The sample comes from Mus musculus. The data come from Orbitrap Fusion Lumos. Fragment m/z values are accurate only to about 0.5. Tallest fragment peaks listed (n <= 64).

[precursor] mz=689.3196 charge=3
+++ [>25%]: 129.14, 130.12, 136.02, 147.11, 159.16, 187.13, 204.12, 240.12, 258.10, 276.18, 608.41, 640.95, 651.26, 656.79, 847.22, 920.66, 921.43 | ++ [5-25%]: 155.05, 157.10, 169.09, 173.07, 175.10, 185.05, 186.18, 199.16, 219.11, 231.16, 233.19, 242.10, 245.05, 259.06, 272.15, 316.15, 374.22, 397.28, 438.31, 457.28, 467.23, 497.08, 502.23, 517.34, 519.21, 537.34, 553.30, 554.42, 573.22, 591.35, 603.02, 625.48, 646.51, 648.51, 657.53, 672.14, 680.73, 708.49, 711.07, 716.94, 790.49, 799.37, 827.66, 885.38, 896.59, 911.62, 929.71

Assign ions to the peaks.
147.11 is y1+, 276.18 is y2+, 591.35 is y5+, 790.49 is y8+, 603.02 is y11++, 129.14 is y1-H2O+, 502.23 is y4-H2O+, 573.22 is y5-H2O+, 827.66 is y16-H3PO4++, 169.09 is b2-NH3+, 467.23 is b5-H2O+, 651.26 is b7-H3PO4+, 625.48 is b12-H3PO4++, 847.22 is b17-H3PO4++, 911.62 is b18-H3PO4++, 920.66 is y18-H3PO4++ or b9-H3PO4+, 656.79 is p-H3PO4+++

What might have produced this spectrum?
KGEGIS[Phospho]PLREEAAGAEDEK, probability 99%

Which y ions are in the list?
y1, y2, y5, y8 and y11.